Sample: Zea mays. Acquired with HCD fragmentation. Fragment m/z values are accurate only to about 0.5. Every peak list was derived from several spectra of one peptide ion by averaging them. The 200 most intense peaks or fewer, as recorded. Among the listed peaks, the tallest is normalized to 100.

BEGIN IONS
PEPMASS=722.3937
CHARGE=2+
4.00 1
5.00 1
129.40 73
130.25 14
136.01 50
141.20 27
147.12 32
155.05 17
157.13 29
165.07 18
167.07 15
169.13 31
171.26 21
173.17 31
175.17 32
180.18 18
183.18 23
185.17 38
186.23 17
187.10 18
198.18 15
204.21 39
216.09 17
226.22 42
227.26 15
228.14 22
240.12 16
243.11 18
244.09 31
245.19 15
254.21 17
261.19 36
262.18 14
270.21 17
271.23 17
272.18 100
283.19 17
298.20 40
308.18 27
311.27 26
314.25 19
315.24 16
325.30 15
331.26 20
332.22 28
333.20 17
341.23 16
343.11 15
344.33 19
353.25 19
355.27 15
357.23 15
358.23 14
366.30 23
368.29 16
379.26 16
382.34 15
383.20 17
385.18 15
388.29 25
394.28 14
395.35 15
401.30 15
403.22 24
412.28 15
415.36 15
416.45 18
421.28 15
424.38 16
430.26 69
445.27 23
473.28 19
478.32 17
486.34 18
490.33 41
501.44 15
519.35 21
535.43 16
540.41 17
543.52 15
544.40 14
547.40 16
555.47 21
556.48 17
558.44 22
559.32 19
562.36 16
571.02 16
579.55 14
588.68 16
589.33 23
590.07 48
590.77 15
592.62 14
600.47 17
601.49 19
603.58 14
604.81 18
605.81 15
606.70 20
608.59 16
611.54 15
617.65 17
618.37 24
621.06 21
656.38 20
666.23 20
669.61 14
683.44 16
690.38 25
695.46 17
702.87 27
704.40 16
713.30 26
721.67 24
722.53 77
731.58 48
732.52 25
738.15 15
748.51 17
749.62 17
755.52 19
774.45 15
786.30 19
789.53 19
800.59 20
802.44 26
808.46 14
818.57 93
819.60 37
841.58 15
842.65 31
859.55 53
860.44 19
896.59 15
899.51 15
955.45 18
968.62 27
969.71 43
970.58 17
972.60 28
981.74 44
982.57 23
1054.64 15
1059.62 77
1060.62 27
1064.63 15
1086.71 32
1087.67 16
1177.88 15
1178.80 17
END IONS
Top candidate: AEALSLQLQSAQGK (confidence 99%)
Calculated monoisotopic mass: 1442.7729 Da
Share of listed intensity explained: 23%
Backbone bonds with an ion: 11 of 13
Order not fixed by the main ion series: A1-A3
Assigned peaks: y1 = 147.12; y2 = 204.21; y3 = 332.22; y4 = 403.22; y5 = 490.33; y6 = 618.37; y7 = 731.58; y8 = 859.55; y8^2 = 430.26; y9 = 972.60; y10 = 1059.62; b3 = 272.18; b4 = 385.18; y3-H2O = 314.25; y5-NH3 = 473.28; b2-H2O = 183.18; b3-H2O = 254.21; b7-H2O = 695.46; a2 = 173.17; a3 = 244.09; a4 = 357.23; y7 isotope = 732.52; y8 isotope = 860.44; y10 isotope = 1060.62